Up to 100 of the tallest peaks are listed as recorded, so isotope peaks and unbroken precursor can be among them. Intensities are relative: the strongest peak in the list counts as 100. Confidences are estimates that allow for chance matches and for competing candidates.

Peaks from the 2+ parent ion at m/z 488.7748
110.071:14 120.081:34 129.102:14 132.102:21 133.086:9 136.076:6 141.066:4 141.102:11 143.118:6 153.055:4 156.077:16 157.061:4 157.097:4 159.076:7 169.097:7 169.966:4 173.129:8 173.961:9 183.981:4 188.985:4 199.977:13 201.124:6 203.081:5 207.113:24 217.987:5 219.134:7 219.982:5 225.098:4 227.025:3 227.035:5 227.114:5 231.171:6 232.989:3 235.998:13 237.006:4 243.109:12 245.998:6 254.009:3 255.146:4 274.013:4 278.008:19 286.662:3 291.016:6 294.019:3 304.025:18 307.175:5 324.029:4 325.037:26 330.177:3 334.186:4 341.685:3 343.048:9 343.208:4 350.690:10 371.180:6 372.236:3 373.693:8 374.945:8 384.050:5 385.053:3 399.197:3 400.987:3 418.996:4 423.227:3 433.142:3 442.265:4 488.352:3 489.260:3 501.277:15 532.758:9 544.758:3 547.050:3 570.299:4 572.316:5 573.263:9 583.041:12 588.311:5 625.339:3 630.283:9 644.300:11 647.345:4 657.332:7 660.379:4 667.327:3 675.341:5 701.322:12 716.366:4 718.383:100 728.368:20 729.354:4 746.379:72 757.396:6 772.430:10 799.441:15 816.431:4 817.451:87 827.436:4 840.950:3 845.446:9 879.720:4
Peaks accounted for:
m/z 132.102: y1
m/z 227.114: b2-NH3
m/z 231.171: y2
m/z 372.236: b3
m/z 373.693: b7^2
m/z 423.227: b8^2
m/z 501.277: b4
m/z 570.299: b5-H2O
m/z 588.311: b5
m/z 647.345: a6
m/z 657.332: b6-H2O
m/z 675.341: b6
m/z 718.383: a7
m/z 728.368: b7-H2O
m/z 729.354: b7-NH3
m/z 746.379: b7
m/z 817.451: a8
m/z 827.436: b8-H2O
m/z 845.446: b8
Call: SRKESSAVL (secure, 99%)
Monoisotopic mass: 975.5349 Da
Precursor mass error: +0.1 ppm
Explained intensity: 40%
Cleavages seen: 6 of 8
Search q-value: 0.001
From protein: DENN domain-containing protein 2B (DENND2B, P78524)
Taxon: Homo sapiens
Order not fixed by the main ion series: S1-K3

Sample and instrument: The sample was taken from Homo sapiens. Recorded for this sample: material: lung tumor tissue; clinical group: non-small cell lung carcinoma; extract: MHC class I immunoprecipitation (W6/32), eluted peptides. Note that the peptides were measured with no protease digestion. Spectra were acquired on orbitrap.